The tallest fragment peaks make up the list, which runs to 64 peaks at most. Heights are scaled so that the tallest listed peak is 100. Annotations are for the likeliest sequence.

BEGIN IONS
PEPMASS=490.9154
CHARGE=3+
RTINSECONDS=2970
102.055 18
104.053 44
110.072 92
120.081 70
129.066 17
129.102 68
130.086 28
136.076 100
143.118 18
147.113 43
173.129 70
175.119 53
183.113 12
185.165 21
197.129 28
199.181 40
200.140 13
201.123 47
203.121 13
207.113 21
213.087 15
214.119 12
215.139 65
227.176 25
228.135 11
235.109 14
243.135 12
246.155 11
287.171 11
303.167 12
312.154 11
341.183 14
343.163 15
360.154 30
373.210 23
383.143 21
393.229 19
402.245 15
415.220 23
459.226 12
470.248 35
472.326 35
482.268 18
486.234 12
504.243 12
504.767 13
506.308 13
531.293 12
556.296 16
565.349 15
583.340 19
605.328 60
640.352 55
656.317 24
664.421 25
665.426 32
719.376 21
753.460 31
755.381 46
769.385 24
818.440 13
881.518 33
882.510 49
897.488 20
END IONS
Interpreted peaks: {"104.05": "immonium M", "120.08": "immonium F", "129.10": "y1-H2O+", "130.09": "y1-NH3+", "136.08": "immonium Y", "147.11": "y1+", "197.13": "y3++", "207.11": "a2+", "235.11": "b2+", "303.17": "y5++", "360.15": "internal-PDF", "459.23": "internal-PDFV", "504.24": "b5-H2O+", "605.33": "y5+", "719.38": "y6+", "818.44": "y7+"}
Peptide call: YASTVMVNPDFVK
Confidence in the match: high, 99%
Formula: C67H103N15O20S
Calculated mass: 1469.7225 Da
Neutral mass: 1469.724 Da
Residues whose order the peaks leave open: Y1-A2, S3-M6, P9-D10, F11-V12

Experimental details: Organism of origin: Maribacter sp. MAR_2009_72. The sample: strain: MAR_2009_72 (DSM 29384); material: cells; medium: HaHa_100V with 0.3 g/L casamino acids; treatment: galactose; dose: 2 g/L; time: harvest at OD600 0.25. The protein sample was treated with trypsin for digestion. The spectra come from Q Exactive HF, and fragmentation was by HCD.